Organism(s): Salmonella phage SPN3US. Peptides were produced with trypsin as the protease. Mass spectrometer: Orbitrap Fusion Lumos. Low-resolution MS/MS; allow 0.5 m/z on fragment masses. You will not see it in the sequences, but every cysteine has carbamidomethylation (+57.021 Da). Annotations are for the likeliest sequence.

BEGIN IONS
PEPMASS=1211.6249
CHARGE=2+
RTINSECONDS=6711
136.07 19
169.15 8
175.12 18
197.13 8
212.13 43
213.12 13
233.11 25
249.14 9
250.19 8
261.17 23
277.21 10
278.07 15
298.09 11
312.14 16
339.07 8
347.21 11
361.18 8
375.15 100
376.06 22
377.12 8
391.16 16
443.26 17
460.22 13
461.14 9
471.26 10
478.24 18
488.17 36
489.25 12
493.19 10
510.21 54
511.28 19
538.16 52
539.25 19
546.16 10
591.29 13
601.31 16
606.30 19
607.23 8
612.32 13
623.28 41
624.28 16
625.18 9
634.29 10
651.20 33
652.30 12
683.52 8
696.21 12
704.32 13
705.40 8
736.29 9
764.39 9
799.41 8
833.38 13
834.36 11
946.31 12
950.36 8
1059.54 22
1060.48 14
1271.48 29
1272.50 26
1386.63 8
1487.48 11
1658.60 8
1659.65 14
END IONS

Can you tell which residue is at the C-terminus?
R, arginine.

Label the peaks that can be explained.
- 175.12: y1
- 233.11: a2
- 261.17: b2
- 347.21: a3
- 375.15: b3
- 376.06: b3+i
- 377.12: y3
- 460.22: y4-18
- 478.24: y4
- 510.21: a4
- 538.16: b4
- 539.25: b4+i
- 591.29: y5
- 623.28: a5
- 634.29: b5-17
- 651.20: b5
- 652.30: b5+i
- 704.32: y6
- 705.40: y6+i
- 736.29: a6
- 764.39: b6
- 833.38: y7
- 1059.54: y9
- 1060.48: y9+i

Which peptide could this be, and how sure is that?
YPNYILGDTNPDLIELLTMAR
Reliability: secure